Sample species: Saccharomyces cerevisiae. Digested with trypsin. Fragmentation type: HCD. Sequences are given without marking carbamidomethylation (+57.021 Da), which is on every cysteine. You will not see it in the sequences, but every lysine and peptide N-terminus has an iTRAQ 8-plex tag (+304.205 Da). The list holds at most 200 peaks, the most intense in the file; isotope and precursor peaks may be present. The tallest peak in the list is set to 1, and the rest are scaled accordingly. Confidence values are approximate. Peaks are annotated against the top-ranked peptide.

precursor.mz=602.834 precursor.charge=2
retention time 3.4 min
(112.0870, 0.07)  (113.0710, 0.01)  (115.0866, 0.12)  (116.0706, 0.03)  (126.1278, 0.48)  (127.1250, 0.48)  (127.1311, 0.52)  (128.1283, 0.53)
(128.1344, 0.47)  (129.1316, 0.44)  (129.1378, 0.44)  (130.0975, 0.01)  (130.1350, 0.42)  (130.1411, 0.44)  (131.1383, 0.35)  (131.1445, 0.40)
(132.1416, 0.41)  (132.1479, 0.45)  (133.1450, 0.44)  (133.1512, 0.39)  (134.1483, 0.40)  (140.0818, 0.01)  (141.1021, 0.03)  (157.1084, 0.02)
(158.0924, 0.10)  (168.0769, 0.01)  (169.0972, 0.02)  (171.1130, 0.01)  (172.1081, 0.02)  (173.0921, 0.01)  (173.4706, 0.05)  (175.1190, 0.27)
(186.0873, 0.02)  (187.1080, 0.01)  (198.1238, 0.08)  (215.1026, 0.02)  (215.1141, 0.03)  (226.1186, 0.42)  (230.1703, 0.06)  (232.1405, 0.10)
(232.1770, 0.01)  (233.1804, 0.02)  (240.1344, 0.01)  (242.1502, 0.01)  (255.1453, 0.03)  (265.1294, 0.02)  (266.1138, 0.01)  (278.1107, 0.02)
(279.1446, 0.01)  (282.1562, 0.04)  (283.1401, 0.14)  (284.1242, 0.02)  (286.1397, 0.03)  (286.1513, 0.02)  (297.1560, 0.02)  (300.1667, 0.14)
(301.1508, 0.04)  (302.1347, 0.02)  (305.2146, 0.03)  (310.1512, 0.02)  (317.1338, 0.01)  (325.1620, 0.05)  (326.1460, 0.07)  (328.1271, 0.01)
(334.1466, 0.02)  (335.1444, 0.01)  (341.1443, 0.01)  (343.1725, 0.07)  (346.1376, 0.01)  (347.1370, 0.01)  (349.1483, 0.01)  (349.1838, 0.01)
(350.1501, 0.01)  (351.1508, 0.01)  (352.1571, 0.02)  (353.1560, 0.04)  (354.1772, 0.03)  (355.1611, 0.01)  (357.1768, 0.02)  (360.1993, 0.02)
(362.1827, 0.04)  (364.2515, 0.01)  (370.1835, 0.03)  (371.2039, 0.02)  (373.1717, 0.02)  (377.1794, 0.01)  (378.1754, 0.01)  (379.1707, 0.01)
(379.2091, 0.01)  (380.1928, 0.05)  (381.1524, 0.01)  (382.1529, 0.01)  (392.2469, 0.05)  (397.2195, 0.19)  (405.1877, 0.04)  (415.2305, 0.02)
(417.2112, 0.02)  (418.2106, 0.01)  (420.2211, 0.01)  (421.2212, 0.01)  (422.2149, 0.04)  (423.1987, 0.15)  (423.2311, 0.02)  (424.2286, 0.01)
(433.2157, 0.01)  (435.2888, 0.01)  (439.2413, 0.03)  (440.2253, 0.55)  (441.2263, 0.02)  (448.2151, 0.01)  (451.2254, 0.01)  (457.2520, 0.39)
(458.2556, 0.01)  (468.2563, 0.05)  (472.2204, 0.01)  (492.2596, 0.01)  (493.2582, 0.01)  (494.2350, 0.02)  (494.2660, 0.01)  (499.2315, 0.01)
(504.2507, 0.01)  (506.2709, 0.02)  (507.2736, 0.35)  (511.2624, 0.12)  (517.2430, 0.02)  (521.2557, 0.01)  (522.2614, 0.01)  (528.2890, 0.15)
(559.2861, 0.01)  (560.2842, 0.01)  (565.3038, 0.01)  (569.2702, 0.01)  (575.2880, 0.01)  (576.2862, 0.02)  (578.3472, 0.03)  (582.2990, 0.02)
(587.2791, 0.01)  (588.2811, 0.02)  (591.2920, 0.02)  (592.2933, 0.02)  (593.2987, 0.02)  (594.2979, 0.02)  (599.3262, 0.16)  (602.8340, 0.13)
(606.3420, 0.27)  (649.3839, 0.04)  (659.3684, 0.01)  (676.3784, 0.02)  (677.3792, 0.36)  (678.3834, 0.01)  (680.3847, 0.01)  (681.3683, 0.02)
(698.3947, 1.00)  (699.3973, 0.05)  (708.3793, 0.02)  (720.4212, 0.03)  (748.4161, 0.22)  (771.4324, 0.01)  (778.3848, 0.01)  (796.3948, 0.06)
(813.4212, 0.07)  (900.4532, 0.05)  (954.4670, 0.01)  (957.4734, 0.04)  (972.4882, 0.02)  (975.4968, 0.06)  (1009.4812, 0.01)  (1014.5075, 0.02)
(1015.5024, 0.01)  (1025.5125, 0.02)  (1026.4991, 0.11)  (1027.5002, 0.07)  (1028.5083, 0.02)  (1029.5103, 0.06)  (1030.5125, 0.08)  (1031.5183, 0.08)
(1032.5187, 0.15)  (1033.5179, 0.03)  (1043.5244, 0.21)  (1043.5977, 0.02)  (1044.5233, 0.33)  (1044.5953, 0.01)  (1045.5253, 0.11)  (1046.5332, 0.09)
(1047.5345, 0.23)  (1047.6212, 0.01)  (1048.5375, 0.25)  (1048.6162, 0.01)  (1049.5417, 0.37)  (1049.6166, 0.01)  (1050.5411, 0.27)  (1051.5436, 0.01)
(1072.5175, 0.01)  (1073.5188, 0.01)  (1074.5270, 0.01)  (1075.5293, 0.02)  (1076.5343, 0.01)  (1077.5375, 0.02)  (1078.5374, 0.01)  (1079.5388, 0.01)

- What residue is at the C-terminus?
  It is arginine (R).

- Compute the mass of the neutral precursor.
  Taking the proton mass 1.00728 off the m/z and then multiplying by 2 gives 1203.653 Da.

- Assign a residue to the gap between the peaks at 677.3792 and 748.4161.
  They sit 71.0369 apart, and that matches alanine (A) (residue mass 71.0371).

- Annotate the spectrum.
  imm. R-NH3 112.09 | y(1)-H2O 157.11 | y(1)-NH3 158.09 | y(1) 175.12 | y(2)-NH3 215.11 | y(2) 232.14 | int AAP 240.13 | int VAA 242.15 | int PQG 283.14 | int DVA 286.14 | int APQ 297.16 | y(6)^2 300.17 | tag ion 305.21 | y(3)-NH3 343.17 | int APQG 354.18 | int DVAA 357.18 | y(3) 360.20 | a(1) 364.25 | b(1) 392.25 | y(4)-H2O 439.24 | y(4)-NH3 440.23 | y(4)-NH3 isotope 441.23 | y(4) 457.25 | y(4) isotope 458.26 | b(2) 507.27 | y(5)-NH3 511.26 | y(5) 528.29 | a(3) 578.35 | y(6)-NH3 582.30 | y(6) 599.33 | precursor^2 602.83 | b(3) 606.34 | a(4) 649.38 | b(4)-H2O 659.37 | b(4) 677.38 | b(4) isotope 678.38 | y(7)-NH3 681.37 | y(7) 698.39 | y(7) isotope 699.40 | a(5) 720.42 | b(5) 748.42 | y(8)-NH3 796.39 | y(8) 813.42

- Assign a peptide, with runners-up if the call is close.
  SDVAAPQGR (secure)